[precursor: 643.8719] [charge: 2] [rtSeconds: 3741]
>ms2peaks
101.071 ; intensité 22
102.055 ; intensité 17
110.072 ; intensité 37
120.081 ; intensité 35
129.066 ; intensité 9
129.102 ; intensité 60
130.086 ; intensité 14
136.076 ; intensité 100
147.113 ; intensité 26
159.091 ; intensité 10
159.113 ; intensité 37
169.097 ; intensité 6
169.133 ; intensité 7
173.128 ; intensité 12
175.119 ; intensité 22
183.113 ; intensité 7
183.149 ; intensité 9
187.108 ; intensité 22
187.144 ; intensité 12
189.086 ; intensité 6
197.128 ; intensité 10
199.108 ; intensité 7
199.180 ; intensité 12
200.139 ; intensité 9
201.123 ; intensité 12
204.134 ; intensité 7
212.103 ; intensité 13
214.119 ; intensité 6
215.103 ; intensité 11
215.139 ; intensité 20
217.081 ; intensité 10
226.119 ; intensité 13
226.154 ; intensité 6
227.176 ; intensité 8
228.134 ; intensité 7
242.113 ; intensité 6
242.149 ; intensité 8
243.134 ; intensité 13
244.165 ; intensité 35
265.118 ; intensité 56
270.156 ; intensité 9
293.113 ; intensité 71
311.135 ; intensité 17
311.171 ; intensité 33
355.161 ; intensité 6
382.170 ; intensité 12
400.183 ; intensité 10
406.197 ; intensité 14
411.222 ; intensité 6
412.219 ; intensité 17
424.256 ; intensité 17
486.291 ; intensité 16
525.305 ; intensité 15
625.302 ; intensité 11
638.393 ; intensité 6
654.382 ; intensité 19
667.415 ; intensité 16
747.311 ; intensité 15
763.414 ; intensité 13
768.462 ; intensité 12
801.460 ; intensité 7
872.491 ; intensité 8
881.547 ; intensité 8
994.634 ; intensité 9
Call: YELLTPNVIPK (secure)
Chemical formula: C61H99N13O17; Theoretical neutral mass: 1285.7282 Da; Error: +0.8 ppm; Order not shown by the fragments: Y1-E2, P6-I9
Identified fragments: 147.11 is y(1), 244.17 is y(2), 667.42 is y(6), 768.46 is y(7), 881.55 is y(8), 994.63 is y(9), 293.11 is b(2), 406.20 is b(3), 129.10 is y(1)-H2O, 130.09 is y(1)-NH3, 226.15 is y(2)-H2O, 265.12 is a(2), 311.17 is int PNV, 412.22 is int TPNV, 424.26 is int PNVI, 102.06 is imm E, 136.08 is imm Y

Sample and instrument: The biological material was derived from Drosophila melanogaster. Protein cleavage by trypsin. The peptide ions were fragmented by HCD; the mass spectrometer was Q Exactive.